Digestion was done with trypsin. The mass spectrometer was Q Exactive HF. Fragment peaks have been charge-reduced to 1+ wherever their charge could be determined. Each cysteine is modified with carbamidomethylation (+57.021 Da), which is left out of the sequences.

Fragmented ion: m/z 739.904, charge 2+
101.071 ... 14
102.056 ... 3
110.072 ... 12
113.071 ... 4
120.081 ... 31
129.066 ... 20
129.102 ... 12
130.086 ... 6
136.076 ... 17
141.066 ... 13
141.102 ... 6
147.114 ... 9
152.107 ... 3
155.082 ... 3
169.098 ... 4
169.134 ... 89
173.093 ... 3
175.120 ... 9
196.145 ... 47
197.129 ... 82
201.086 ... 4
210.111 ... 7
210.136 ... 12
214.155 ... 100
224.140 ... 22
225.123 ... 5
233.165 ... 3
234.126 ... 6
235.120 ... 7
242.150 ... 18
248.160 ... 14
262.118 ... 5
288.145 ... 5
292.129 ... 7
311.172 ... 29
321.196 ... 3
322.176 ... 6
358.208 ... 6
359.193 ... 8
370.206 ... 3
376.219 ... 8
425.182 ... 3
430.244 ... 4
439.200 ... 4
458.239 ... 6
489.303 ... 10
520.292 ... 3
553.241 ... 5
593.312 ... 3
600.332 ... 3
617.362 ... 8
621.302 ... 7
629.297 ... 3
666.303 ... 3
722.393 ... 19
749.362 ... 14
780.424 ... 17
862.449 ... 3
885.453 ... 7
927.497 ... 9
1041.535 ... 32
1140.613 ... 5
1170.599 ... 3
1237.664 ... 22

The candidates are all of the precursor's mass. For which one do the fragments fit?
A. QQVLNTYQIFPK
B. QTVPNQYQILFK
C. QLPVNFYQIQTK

Answer: C
b and y ions matched: 1 for A, 1 for B and 12 for C.

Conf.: confident, 99%
Assigned peaks:
* 101.071 = a1
* 120.081 = imm. F
* 129.102 = y1-H2O
* 130.086 = y1-NH3
* 136.076 = imm. Y
* 147.114 = y1
* 169.134 = internal PV-CO
* 197.129 = internal PV
* 214.155 = a2
* 224.140 = b2-H2O
* 225.123 = b2-NH3
* 234.126 = internal NF-CO
* 242.150 = b2
* 248.160 = y2
* 262.118 = internal NF
* 292.129 = internal YQ
* 311.172 = internal PVN
* 321.196 = b3-H2O
* 322.176 = b3-NH3
* 358.208 = y3-H2O
* 359.193 = y3-NH3
* 370.206 = internal QIQ
* 376.219 = y3
* 425.182 = internal NFY
* 439.200 = internal FYQ
* 458.239 = internal PVNF
* 489.303 = y4
* 553.241 = internal NFYQ
* 600.332 = y5-NH3
* 617.362 = y5
* 621.302 = internal PVNFY
* 749.362 = internal PVNFYQ
* 780.424 = y6
* 862.449 = b7
* 927.497 = y7
* 1041.535 = y8
* 1140.613 = y9
* 1237.664 = y10